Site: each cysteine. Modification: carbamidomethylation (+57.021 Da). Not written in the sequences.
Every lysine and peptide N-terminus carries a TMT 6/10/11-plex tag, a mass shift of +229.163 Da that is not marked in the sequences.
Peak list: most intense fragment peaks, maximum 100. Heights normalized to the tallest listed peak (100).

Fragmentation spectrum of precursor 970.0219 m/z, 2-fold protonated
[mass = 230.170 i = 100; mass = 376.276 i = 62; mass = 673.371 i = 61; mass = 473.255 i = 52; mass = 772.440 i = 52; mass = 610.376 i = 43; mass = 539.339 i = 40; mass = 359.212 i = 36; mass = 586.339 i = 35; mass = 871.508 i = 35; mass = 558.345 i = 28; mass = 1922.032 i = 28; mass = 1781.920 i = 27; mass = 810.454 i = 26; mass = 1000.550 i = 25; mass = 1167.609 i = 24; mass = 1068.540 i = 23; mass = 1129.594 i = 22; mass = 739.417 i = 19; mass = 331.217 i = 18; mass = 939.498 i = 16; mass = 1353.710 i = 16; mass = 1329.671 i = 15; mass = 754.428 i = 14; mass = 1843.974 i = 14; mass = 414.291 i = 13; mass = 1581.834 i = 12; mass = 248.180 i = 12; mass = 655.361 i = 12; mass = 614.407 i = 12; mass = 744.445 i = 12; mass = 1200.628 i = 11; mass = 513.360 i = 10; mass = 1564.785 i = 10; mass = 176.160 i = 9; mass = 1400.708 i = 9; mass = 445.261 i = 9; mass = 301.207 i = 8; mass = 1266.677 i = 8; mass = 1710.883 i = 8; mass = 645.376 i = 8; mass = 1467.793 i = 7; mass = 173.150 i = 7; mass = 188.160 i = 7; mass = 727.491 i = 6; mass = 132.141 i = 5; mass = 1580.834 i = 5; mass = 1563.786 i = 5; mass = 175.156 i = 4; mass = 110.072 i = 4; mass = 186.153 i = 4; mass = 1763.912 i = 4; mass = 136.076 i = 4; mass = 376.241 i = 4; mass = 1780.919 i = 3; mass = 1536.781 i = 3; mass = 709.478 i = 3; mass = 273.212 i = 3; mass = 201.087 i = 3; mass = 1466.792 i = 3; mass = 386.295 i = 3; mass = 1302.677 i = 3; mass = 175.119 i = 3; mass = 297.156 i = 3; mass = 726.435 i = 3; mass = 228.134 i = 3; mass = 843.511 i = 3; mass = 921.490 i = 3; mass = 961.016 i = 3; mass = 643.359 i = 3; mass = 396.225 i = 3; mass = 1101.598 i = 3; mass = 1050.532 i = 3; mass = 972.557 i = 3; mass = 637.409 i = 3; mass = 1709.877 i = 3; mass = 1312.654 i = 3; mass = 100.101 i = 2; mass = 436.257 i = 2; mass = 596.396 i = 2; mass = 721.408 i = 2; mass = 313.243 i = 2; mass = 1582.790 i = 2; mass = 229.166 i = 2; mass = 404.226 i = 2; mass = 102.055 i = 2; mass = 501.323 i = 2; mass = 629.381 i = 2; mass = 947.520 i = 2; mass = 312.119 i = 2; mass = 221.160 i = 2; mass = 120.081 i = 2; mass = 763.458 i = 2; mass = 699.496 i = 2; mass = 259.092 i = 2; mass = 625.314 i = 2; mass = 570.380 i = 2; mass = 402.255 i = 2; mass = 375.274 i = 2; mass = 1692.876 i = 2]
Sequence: ENLSVVEEAEAYK (confident)
Molecular formula: C80[13C]8H141N17[15N]2O29 | Intensity explained: 75% | Backbone bonds with an ion: 12 of 12 | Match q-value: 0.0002 | Precursor neutral mass: 1938.029 Da
Peak identities: whole tag at 230.170, y1 at 376.276, b4 at 673.371, b2 at 473.255, b5 at 772.440, y3 at 610.376, y2 at 539.339, b1 at 359.212, b3 at 586.339, b6 at 871.508, a3 at 558.345, y5 at 810.454, b7 at 1000.550, y8 at 1167.609, y7 at 1068.540, b8 at 1129.594, y4 at 739.417, a1 at 331.217, y6 at 939.498, y10 at 1353.710, b10 at 1329.671, b5-H2O at 754.428, b4-H2O at 655.361, a5 at 744.445, b9 at 1200.628, b11 at 1400.708, a2 at 445.261, y9 at 1266.677, a4 at 645.376, y12 at 1580.834, b12 at 1563.786, Y immonium at 136.076, internal-EA at 201.087, y11 at 1466.792, internal-NL at 228.134, a6 at 843.511, y6-H2O at 921.490, p-H2O++ at 961.016, a8 at 1101.598, y7-H2O at 1050.532, a7 at 972.557, b10-NH3 at 1312.654, y4-H2O at 721.408, E immonium at 102.055, internal-EE at 259.092

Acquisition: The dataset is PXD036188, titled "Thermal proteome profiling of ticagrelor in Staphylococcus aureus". Species of origin: Staphylococcus aureus. Sample details: tmt mix: ticagrelor doses and temperatures (2D thermal proteome profiling). Proteins were proteolysed with trypsin. Instrument: Q Exactive.